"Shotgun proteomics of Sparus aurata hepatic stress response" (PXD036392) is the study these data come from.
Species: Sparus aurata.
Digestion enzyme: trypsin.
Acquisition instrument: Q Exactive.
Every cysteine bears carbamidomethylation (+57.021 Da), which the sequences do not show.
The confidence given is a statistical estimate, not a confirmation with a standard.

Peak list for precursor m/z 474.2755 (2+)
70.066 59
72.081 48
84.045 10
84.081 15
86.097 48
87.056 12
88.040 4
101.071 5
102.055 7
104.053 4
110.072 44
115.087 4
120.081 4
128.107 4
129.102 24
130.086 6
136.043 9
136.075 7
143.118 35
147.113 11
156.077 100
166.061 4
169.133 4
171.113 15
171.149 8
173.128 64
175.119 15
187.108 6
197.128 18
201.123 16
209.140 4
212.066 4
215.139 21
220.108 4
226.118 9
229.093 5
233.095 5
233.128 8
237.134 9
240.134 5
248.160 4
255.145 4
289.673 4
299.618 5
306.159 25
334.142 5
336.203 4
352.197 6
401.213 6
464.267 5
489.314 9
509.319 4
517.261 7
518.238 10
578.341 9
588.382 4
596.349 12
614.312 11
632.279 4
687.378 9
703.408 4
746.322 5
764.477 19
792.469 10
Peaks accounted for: 156.077 is y1 +H, 255.145 is y2 +V, 352.197 is y3 +P, 509.319 is b5, 596.349 is b6 +S, 792.469 is b8 +PV, 237.134 is y2-H2O, 578.341 is b6-H2O, 289.673 is b6-H2O++, 764.477 is a8, 70.066 is immonium P, 72.081 is immonium V, 110.072 is immonium H
Rank 1: RGVPVSPVH
Probability correct: 95%
Chemical formula: C42H70N14O11
Precursor mass error: +1.7 ppm
Matched intensity: 38%
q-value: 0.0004